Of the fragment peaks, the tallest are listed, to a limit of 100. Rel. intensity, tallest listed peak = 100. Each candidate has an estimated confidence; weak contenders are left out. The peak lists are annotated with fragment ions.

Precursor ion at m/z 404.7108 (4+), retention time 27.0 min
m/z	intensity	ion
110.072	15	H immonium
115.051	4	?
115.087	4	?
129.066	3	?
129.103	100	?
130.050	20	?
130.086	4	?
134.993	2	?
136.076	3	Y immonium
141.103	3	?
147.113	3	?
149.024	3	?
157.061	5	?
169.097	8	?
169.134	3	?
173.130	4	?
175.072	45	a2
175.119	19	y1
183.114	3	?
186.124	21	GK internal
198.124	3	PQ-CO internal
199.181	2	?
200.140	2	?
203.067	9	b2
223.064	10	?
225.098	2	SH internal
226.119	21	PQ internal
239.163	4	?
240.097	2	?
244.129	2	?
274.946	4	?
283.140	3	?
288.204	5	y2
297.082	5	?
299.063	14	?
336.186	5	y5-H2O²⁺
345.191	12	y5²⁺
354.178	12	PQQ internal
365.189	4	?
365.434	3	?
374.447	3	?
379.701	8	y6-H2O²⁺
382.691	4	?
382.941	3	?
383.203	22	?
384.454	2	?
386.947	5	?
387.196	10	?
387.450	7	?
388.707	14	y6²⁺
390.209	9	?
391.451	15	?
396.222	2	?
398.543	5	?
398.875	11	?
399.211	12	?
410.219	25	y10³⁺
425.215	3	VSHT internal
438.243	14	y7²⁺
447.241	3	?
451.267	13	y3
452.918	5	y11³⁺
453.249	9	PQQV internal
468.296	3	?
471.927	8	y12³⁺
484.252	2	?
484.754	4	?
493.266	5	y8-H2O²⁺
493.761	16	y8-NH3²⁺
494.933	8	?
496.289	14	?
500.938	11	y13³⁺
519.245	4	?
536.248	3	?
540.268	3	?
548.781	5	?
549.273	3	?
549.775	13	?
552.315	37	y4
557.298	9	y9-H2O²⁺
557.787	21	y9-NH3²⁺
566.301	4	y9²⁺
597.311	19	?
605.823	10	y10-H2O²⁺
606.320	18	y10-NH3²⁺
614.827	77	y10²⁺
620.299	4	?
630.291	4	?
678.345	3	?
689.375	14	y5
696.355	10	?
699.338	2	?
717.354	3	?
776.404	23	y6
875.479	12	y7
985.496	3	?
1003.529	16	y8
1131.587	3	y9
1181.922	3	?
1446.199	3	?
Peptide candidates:
- DSGKPQQVSHTYIR, very high
Monoisotopic mass: 1614.8114 Da; Bonds covered: 13 of 13; From protein: Protocadherin Fat 3 (FAT3, Q8TDW7); Protein positions: 3525-3538; Residues whose order the peaks leave open: none

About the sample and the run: Material from Homo sapiens was analysed. The peptides come from proteins digested with trypsin. How were the ions fragmented? By HCD.